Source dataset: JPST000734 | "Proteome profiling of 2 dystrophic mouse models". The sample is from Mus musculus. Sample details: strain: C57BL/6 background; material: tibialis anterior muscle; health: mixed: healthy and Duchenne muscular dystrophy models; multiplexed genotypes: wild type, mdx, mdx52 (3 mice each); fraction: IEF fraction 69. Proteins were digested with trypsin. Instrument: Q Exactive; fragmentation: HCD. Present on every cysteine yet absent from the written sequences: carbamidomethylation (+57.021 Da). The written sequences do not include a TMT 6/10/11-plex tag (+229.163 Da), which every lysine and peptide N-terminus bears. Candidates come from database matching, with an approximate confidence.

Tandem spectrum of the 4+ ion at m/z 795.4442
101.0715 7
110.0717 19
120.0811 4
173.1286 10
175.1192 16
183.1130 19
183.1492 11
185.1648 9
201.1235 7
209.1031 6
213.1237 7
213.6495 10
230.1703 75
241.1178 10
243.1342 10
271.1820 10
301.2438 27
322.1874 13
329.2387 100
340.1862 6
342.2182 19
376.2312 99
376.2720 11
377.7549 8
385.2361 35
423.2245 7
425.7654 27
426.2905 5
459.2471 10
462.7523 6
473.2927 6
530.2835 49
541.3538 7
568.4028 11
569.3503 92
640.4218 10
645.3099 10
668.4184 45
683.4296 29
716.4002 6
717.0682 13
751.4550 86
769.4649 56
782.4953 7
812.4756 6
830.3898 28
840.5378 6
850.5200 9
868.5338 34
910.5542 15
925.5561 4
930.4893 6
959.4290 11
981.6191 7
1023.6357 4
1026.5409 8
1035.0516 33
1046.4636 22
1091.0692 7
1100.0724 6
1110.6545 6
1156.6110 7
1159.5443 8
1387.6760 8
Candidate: VPE[Methyl]VTVLEPLKDVQLSEGQDAHFR
Assignment confidence: fairly confident, 90%
Other contenders: nothing close
PTMs: methylation on E3
Calculated mass: 3177.7440 Da
Precursor mass error: +1.2 ppm
Share of listed intensity explained: 75%
Bond coverage: 17 of 23
Protein: Obscurin (Obscn, A2AAJ9)
Protein's organism: Mus musculus
Order not shown by the fragments: P9-Q14, G18-Q19
Peak assignments: 101.0715 = imm Q, 110.0717 = imm H, 120.0811 = imm F, 173.1286 = int. VT-CO, 175.1192 = y1+, 183.1130 = int. VT-H2O, 201.1235 = int. VT, 209.1031 = int. AH, 213.1237 = int. PE[Methyl]-CO, 230.1703 = cleaved tag, 241.1178 = int. PE[Methyl], 243.1342 = int. E[Methyl]V, 301.2438 = a1+, 322.1874 = y2+, 329.2387 = b1+, 340.1862 = int. PE[Methyl]V, 426.2905 = b2+, 459.2471 = y3+, 473.2927 = int. KD, 530.2835 = y4+, 541.3538 = a3+, 568.4028 = int. PLK, 569.3503 = b3+, 640.4218 = a4+, 645.3099 = y5+, 668.4184 = b4+, 683.4296 = int. PLKD, 751.4550 = b5-H2O+, 769.4649 = b5+, 782.4953 = int. PLKDV, 830.3898 = y7+, 840.5378 = a6+, 850.5200 = b6-H2O+, 868.5338 = b6+, 910.5542 = int. PLKDVQ, 959.4290 = y8+, 981.6191 = b7+, 1026.5409 = y16-NH3++, 1035.0516 = y16++, 1046.4636 = y9+, 1091.0692 = y17-NH3++, 1110.6545 = b8+, 1159.5443 = y10+